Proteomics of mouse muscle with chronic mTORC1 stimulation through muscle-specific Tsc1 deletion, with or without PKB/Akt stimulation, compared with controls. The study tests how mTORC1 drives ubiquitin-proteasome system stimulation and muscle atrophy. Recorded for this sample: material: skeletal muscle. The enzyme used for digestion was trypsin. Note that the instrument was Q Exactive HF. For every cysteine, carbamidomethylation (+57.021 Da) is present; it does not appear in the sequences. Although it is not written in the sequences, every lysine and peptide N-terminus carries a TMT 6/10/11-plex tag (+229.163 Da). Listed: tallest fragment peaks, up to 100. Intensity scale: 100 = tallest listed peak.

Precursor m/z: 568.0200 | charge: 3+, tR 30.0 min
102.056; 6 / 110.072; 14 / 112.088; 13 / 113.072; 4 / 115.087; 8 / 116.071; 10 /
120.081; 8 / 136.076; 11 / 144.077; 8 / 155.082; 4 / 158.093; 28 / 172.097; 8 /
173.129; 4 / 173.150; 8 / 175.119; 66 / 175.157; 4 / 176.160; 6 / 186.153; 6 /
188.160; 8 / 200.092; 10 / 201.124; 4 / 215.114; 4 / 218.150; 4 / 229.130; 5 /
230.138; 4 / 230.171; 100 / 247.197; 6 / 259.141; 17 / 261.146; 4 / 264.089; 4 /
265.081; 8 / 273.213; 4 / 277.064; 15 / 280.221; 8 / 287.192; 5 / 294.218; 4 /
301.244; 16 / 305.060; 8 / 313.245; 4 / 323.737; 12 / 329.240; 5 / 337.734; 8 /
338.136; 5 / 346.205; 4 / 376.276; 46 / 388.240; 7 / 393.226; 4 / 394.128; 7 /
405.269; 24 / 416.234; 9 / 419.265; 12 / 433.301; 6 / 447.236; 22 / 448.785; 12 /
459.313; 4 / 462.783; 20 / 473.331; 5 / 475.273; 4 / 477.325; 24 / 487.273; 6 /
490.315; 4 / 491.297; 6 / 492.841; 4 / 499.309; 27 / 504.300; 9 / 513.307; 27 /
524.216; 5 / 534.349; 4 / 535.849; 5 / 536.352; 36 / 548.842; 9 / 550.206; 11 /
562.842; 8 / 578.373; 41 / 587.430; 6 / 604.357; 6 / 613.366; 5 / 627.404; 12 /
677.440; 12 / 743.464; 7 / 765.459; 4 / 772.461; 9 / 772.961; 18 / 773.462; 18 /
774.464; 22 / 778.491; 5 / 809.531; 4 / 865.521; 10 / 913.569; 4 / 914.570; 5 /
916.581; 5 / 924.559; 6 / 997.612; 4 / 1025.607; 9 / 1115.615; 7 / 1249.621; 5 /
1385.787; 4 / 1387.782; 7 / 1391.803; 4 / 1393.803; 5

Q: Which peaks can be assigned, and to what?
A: 376.276 y1, 477.325 y2, 578.373 y3, 677.440 y4, 778.491 y5, 865.521 y6, 1115.615 y8, 587.430 b1, 294.218 b1²⁺, 337.734 b2²⁺, 419.265 b3²⁺, 924.559 b4, 462.783 b4²⁺, 1025.607 b5, 513.307 b5²⁺, 562.842 b6²⁺, 613.366 b7²⁺, 459.313 y2-H2O, 504.300 b5-H2O²⁺, 604.357 b7-H2O²⁺, 809.531 a3, 997.612 a5, 338.136 int. SYS, 136.076 immonium Y, 230.171 intact tag

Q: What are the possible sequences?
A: KSYSTVTTK 0.99

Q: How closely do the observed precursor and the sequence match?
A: The theoretical m/z is 568.0167, which gives an error of +5.9 ppm.

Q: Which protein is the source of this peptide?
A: Titin (Ttn, A2ASS6), residues 22701 to 22709.

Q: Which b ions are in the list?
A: b1, b2, b3, b4, b5, b6 and b7.

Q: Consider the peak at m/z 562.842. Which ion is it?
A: At m/z 562.842: b6²⁺, corresponding to the first 6 residues (KSYSTV), charge 2+.